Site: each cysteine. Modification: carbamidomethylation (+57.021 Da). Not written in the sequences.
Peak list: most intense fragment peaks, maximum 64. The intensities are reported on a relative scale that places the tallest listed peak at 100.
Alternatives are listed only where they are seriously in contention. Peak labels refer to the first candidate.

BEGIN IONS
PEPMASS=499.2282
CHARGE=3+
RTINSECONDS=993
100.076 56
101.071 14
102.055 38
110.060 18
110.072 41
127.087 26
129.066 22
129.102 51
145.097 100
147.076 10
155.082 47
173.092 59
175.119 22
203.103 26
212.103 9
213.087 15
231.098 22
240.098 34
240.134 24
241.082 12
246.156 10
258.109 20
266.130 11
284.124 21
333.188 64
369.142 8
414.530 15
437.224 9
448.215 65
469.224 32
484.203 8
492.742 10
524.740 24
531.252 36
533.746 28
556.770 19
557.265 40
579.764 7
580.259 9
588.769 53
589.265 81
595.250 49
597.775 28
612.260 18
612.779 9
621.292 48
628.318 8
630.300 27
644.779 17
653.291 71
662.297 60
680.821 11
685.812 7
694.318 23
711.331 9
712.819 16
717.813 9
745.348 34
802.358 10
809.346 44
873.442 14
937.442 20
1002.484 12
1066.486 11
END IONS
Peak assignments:
| m/z | ion |
|---|---|
| 145.097 | a2 |
| 589.265 | y10-NH3 2+ |
| 653.291 | y11-H2O 2+ |
| 448.215 | y4 |
| 333.188 | y3 |
| 662.297 | y11 2+ |
| 173.092 | b2 |
| 588.769 | y10-H2O 2+ |
| 595.250 | y5 |
| 155.082 | b2-H2O |
| 809.346 | y7 |
| 102.055 | imm E |
| 531.252 | y5-CH4SO |
| 745.348 | y7-CH4SO |
| 240.098 | int. EQ-H2O |
| 469.224 | y8 2+ |
| 597.775 | y10 2+ |
| 533.746 | y9 2+ |
| 630.300 | y11-CH4SO 2+ |
| 203.103 | int. TE-CO |
| 694.318 | y6 |
| 175.119 | y1 |
| 231.098 | int. TE |
| 284.124 | b3-H2O |
| 937.442 | y8 |
| 258.109 | int. EQ |
| 712.819 | y12 2+ |
| 213.087 | int. TE-H2O |
| 101.071 | imm Q |
| 873.442 | y8-CH4SO |
| 1002.484 | y9-CH4SO |
| 1066.486 | y9 |
| 680.821 | y12-CH4SO 2+ |
| 246.156 | y2 |
| 802.358 | b7 |
| 437.224 | y8-CH4SO 2+ |
Candidate: ATEQEKDVM[+15.9949]DSAR (99%)
Theoretical neutral mass: 1494.6620 Da; Precursor mass error: +0.5 ppm; Matched intensity: 69%; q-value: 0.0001; Observed mass: 1494.663 Da; Order not fixed by the main ion series: none

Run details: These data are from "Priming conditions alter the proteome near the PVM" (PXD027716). Organism: Mus musculus. Conditions of this sample: strain: T. gondii ME49 expressing GFP and luciferase; material: bone marrow-derived dendritic cells; treatment: Toxoplasma gondii infection; time: 2 h post-infection. The proteins were cleaved with trypsin. Instrument: Q Exactive HF, HCD.